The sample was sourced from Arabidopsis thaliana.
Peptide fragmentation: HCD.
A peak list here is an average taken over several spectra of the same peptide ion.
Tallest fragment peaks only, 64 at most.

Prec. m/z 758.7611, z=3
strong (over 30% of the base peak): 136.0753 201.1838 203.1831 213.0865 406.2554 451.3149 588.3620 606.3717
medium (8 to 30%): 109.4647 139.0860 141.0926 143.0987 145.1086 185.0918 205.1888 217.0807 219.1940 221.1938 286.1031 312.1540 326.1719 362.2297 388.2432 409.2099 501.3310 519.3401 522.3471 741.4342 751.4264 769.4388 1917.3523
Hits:
#1 (+304.21)-TLSYLPDLTDSELAK(+304.21): 90%
Theoretical neutral mass: 2273.2616 Da | Matched intensity: 64% | Organism: Arabidopsis thaliana | Order taken from the database: L5-L13
Fragment matches:
| m/z | ion |
|---|---|
| 136.08 | imm(Y) |
| 185.09 | int. PD-CO |
| 213.09 | int. PD |
| 217.08 | int. TD |
| 326.17 | int. LPD |
| 406.26 | b1 |
| 451.31 | y1 |
| 501.33 | b2-H2O |
| 519.34 | b2 |
| 522.35 | y2 |
| 588.36 | b3-H2O |
| 606.37 | b3 |
| 741.43 | a4 |
| 751.43 | b4-H2O |
| 769.44 | b4 |